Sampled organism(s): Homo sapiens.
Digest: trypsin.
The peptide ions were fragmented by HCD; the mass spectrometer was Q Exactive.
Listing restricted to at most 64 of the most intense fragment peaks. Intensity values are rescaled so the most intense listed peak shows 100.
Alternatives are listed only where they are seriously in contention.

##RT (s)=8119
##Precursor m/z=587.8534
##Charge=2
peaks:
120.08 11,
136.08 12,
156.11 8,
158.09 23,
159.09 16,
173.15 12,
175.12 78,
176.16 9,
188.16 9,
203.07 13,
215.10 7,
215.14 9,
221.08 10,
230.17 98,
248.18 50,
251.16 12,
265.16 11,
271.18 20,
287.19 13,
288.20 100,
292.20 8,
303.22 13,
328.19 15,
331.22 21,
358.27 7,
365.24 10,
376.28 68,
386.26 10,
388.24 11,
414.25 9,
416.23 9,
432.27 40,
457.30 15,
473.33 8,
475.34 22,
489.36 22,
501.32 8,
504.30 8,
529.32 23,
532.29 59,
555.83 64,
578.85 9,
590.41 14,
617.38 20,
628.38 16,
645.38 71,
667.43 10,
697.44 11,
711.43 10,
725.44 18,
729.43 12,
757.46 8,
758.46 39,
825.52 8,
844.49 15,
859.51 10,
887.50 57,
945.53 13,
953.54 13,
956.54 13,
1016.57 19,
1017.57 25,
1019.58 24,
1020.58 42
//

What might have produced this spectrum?
[TMT6plex]-TSNLLEIR
Reliability: 0.99

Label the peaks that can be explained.
y1-NH3 = 158.09, y1 = 175.12, intact tag = 230.17, y2-NH3 = 271.18, y2 = 288.20, a1 = 303.22, b1 = 331.22, a3 = 504.30, b3 = 532.29, parent-H2O++ = 578.85, a4 = 617.38, b4 = 645.38, y6 = 757.46, b5 = 758.46, y7 = 844.49, a6 = 859.51, b6 = 887.50

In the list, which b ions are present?
b1, b3, b4, b5 and b6.

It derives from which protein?
Immunoglobulin superfamily member 3 (IGSF3, O75054), residues 665 to 672.

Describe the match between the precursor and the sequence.
The error is +0.2 ppm, given a calculated m/z of 587.8533.